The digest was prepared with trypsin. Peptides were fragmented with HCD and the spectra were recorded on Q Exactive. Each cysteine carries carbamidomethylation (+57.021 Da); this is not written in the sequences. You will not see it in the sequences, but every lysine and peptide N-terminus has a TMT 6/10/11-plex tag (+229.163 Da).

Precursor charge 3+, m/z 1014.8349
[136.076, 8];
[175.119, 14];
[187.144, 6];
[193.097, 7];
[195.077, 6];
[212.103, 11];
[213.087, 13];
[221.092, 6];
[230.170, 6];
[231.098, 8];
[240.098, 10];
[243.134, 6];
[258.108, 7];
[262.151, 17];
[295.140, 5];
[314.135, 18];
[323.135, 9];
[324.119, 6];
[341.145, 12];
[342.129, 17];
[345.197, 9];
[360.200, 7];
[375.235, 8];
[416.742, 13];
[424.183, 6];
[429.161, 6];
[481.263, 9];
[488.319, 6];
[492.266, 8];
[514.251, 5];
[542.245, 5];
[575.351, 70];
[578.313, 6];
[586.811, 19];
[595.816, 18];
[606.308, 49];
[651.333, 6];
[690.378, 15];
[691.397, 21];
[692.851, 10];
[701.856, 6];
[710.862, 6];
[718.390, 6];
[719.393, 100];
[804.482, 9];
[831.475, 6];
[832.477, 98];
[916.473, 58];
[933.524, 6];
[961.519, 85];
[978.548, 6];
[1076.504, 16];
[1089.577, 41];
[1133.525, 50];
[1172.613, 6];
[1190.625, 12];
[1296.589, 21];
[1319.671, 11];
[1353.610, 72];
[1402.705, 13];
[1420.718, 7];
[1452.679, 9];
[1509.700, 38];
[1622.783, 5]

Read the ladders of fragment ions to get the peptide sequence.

Charge 3+ and m/z 1014.8349 put the neutral mass of the precursor at 3041.483 Da.

y series, reading in from the C-terminus, initial value water plus a proton (19.018):
y1 175.119: +156.101 = R
y2 262.151: +87.032 = S
y3 375.235: +113.084 = L/I
y4 488.319: +113.084 = L/I
y5 575.351: +87.032 = S
y6 690.378: +115.027 = D
y8 916.473: +226.095 = a gap that fits E + P (order open)
y9 1076.504: +160.031 = C(+57.02)
y10 1133.525: +57.021 = G
y11 1296.589: +163.064 = Y
y12 1353.610: +57.021 = G
y13 1452.679: +99.069 = V
y14 1509.700: +57.021 = G
y15 1622.783: +113.083 = L/I
The gap from the last y ion to the whole peptide (MH+) is 1419.71, which corresponds to a gap of unknown composition

b-ion series, N-terminus onward, starting at 1.007 (a proton):
b1 345.197: +344.190 = D with the terminal +229.16
b2 492.266: +147.069 = F
b3 606.308: +114.042 = N
b4 719.393: +113.085 = L/I
b5 832.477: +113.084 = L/I
b6 961.519: +129.042 = E
b7 1089.577: +128.058 = Q
b8 1190.625: +101.048 = T
b9 1319.671: +129.046 = E
b10 1420.718: +101.047 = T

So far the sequence reads DFNLLEQTETLGVGYGC(226.095 Da)DSLLSR, with masses in place of the unread parts. Any L could be I.

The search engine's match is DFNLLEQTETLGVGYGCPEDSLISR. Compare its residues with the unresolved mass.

226.095: PE, 226.095 by calculation
Its calculated mass is 3041.485 Da, and the precursor gives 3041.483.

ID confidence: 99%
Peaks accounted for: 175.119 = y1 | 262.151 = y2 | 375.235 = y3 | 488.319 = y4 | 575.351 = y5 | 690.378 = y6 | 916.473 = y8 | 1076.504 = y9 | 1133.525 = y10 | 1296.589 = y11 | 1353.610 = y12 | 1452.679 = y13 | 1509.700 = y14 | 1622.783 = y15 | 345.197 = b1 | 492.266 = b2 | 606.308 = b3 | 719.393 = b4 | 832.477 = b5 | 961.519 = b6 | 1089.577 = b7 | 1190.625 = b8 | 1319.671 = b9 | 1420.718 = b10 | 1172.613 = b8-H2O | 1402.705 = b10-H2O | 578.313 = a3 | 691.397 = a4 | 804.482 = a5 | 933.524 = a6 | 193.097 = int(GY-CO) | 213.087 = int(TE-H2O) | 221.092 = int(GY) | 231.098 = int(TE) | 240.098 = int(EQ-H2O) | 243.134 = int(LE) | 258.108 = int(EQ) | 324.119 = int(PED-H2O) | 342.129 = int(PED) | 429.161 = int(PEDS) | 542.245 = int(PEDSL) | 136.076 = imm. Y | 230.170 = cleaved tag